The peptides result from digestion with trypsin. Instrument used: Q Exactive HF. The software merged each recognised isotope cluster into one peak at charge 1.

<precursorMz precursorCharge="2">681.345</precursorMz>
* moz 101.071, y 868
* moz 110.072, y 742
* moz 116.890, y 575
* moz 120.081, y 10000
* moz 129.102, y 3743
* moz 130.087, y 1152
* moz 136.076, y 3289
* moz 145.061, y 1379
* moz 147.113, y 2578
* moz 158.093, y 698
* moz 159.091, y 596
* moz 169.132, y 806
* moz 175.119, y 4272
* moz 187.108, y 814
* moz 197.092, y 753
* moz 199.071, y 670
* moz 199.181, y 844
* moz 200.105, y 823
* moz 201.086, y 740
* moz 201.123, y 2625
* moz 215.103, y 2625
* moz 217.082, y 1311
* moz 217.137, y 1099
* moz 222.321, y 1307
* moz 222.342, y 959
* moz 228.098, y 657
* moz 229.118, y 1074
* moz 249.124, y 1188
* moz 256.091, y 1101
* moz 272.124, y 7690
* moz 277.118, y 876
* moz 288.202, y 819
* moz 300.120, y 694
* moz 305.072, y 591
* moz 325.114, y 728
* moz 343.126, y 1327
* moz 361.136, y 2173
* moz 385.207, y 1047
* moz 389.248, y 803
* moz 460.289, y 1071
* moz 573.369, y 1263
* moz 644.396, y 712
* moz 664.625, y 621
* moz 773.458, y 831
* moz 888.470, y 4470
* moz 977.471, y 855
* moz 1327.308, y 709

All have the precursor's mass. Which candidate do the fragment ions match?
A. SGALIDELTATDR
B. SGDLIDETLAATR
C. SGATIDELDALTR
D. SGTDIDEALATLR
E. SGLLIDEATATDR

Answer: D

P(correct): 0.90
Peak assignments: 145.06 -> b2+ | 158.09 -> y1-NH3+ | 175.12 -> y1+ | 228.10 -> b3-H2O+ | 288.20 -> y2+ | 343.13 -> b4-H2O+ | 361.14 -> b4+ | 385.21 -> int EALA | 389.25 -> y3+ | 460.29 -> y4+ | 573.37 -> y5+ | 773.46 -> y7+ | 888.47 -> y8+